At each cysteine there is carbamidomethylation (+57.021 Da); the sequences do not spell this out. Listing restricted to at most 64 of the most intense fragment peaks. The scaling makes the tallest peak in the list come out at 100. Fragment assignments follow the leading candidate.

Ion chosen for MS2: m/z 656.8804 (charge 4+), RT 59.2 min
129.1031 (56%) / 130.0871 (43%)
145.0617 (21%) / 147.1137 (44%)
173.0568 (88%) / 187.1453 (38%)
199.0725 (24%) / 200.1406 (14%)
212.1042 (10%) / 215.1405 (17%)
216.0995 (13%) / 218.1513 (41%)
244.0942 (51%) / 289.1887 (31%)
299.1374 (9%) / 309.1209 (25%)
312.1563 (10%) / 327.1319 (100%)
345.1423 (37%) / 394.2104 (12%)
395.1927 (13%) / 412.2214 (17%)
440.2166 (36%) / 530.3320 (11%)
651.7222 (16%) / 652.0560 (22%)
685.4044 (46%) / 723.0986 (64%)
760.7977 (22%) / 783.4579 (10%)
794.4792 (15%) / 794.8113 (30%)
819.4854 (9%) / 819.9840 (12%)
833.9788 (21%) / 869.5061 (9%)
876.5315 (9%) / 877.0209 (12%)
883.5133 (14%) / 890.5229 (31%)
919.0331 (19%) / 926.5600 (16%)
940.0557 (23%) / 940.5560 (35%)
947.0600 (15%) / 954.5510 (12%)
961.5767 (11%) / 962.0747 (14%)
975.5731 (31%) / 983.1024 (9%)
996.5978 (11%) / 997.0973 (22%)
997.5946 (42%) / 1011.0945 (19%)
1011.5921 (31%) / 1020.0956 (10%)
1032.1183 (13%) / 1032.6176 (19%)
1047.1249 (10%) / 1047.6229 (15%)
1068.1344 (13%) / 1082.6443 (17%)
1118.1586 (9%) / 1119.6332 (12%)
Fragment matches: 147.11 (y1), 218.15 (y2), 289.19 (y3), 530.33 (y6), 651.72 (y18(3+)), 685.40 (y19(3+)), 723.10 (y20(3+)), 760.80 (y21(3+)), 794.48 (y22(3+)), 173.06 (b2), 244.09 (b3), 345.14 (b4), 129.10 (y1-H2O), 130.09 (y1-NH3), 200.14 (y2-H2O), 327.13 (b4-H2O), 440.22 (b5-H2O), 145.06 (a2), 216.10 (a3), 187.15 (int(TI-CO)), 215.14 (int(TI)), 652.06 (y18(3+) M+1), 794.81 (y22(3+) M+1)
Sequence: DGATILTHAYSRVVLRVLEAAVAAK - 90%
Mods: none
Error: +4.4 ppm
Intensity explained: 56%
Bonds covered: 10 of 24
From protein: Translation initiation factor eIF2B subunit alpha (EIF2B1, Q14232)
Organism: Homo sapiens
Residues whose order the peaks leave open: D1-G2, H8-E19, A20-V22

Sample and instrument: organism=Homo sapiens. Protease for the digest: trypsin. The data were collected using HCD fragmentation.